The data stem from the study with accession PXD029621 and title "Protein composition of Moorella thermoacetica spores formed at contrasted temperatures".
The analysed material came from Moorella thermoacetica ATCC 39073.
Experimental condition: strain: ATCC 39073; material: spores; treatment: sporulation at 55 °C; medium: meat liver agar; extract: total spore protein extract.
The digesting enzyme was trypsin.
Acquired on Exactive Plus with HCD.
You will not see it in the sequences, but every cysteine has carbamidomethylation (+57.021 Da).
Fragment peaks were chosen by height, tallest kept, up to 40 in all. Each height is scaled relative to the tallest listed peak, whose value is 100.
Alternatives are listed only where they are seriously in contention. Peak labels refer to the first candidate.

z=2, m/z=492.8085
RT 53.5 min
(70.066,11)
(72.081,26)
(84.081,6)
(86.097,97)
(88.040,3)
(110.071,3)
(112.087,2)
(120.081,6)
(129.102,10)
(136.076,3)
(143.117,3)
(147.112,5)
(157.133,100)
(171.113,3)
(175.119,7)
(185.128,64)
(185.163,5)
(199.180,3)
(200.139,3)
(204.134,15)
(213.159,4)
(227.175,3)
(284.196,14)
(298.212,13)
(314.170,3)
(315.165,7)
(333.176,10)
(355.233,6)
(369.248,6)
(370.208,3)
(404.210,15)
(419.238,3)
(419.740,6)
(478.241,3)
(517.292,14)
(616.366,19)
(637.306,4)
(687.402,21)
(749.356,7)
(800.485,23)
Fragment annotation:
| m/z | ion |
|---|---|
| 72.081 | imm(V) |
| 84.081 | imm(K-17) |
| 86.097 | imm(L/I) |
| 129.102 | y1-18 |
| 143.117 | internal AV-28 |
| 147.112 | y1 |
| 157.133 | a2 |
| 171.113 | internal AV |
| 185.128 | b2 |
| 185.163 | internal VL-28 |
| 199.180 | internal IL-28 |
| 204.134 | y2 |
| 213.159 | internal VL |
| 227.175 | internal IL |
| 284.196 | internal LAV |
| 298.212 | b3 |
| 314.170 | internal LAE |
| 315.165 | y3-18 |
| 333.176 | y3 |
| 355.233 | internal AVLA |
| 369.248 | b4 |
| 404.210 | y4 |
| 517.292 | y5 |
| 616.366 | y6 |
| 687.402 | y7 |
| 800.485 | y8 |
Match: AILAVLAEGK
P(correct): 99%
Formula: C45H81N11O13
Monoisotopic mass: 983.6015 Da
Error: +0.9 ppm
Bonds covered: 8 of 9